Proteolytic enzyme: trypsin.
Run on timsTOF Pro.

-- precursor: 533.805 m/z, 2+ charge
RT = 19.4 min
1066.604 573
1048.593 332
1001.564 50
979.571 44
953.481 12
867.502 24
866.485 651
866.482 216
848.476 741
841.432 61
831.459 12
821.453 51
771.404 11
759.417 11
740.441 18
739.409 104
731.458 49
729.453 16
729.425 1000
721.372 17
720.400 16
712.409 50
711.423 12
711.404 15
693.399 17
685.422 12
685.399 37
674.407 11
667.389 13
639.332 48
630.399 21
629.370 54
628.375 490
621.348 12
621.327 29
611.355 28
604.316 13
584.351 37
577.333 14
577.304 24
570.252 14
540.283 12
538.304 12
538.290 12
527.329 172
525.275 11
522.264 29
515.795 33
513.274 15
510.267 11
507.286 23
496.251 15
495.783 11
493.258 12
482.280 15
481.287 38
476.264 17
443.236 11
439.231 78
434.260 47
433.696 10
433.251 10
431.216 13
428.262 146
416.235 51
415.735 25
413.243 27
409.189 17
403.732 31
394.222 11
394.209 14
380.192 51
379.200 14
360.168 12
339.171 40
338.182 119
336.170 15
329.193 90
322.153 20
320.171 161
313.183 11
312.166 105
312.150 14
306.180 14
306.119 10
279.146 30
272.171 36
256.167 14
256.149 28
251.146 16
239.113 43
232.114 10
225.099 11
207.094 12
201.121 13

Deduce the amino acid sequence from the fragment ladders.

Taking the precursor at m/z 533.805 with its charge of 2+, we get a neutral mass of 1065.595 Da.

The y ions, taken from the C-terminus, build up from water plus a proton (19.018):
y2 272.171: +253.153 = tentatively P + R, order unknown
y3 329.193: +57.022 = G
y4 428.262: +99.069 = V
y5 527.329: +99.067 = V
y6 628.375: +101.046 = T
y7 729.425: +101.050 = T
y8 866.485: +137.060 = H
y9 979.571: +113.086 = L/I
Delta mass, final y ion to intact peptide (MH+): 87.03 = S

b series (read from the N-terminus; start 1.007, a proton):
b2 201.121: +200.114 = tentatively L/I + S, or T + V, order unknown
b3 338.182: +137.061 = H
b4 439.231: +101.049 = T
b5 540.283: +101.052 = T

Result: SLHTTVVG(253.153 Da), incomplete where a mass is shown. I and L are not distinguished.

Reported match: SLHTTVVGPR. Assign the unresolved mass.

253.153 = PR (calculated 253.154)
Calculated mass 1065.593 Da; observed 1065.595 Da.

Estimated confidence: secure, 99%
Peaks accounted for: {"b(2)": 201.121, "int(HT)": 239.113, "int(VVG)": 256.167, "y(2)": 272.171, "y(6)-NH3 2+": 306.180, "y(3)-NH3": 312.166, "y(3)": 329.193, "b(3)": 338.182, "y(4)": 428.262, "b(4)": 439.231, "y(9)-H2O 2+": 481.287, "b(5)-H2O": 522.264, "y(5)": 527.329, "b(5)": 540.283, "y(6)-NH3": 611.355, "b(6)-H2O": 621.327, "y(6)": 628.375, "y(7)-H2O": 711.423, "b(7)-H2O": 720.400, "y(7)": 729.425, "y(8)-H2O": 848.476, "y(8)": 866.485, "y(9)": 979.571, "precursor": 1066.604}